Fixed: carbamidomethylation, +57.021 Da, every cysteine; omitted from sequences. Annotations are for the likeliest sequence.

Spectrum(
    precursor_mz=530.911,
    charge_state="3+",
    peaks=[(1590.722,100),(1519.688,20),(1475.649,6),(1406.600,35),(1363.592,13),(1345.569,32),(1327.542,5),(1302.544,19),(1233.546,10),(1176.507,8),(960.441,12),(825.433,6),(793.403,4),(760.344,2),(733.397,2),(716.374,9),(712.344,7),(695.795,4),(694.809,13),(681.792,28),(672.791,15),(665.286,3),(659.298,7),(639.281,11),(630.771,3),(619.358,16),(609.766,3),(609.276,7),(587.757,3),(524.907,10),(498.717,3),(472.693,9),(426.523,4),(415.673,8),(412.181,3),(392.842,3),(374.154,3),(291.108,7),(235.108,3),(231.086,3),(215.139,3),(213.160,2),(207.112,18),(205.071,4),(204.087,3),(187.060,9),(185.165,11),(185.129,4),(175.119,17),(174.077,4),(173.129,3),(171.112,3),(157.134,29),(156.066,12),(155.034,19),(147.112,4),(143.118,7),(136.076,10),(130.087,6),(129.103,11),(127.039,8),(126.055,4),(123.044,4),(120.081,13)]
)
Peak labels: none
Best hit: unidentified

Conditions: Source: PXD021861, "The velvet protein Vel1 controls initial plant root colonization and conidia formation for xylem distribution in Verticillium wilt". The sample was prepared from Verticillium dahliae JR2. Sample details: strain: JR2; material: mycelium; medium: potato dextrose medium; time: 72 h growth; extract: GFP-Trap affinity pull-down. Enzyme: trypsin. MS/MS acquired on Q Exactive HF. Peaks come from MaxQuant's processed lists, in which most multiply charged fragments are given as 1+.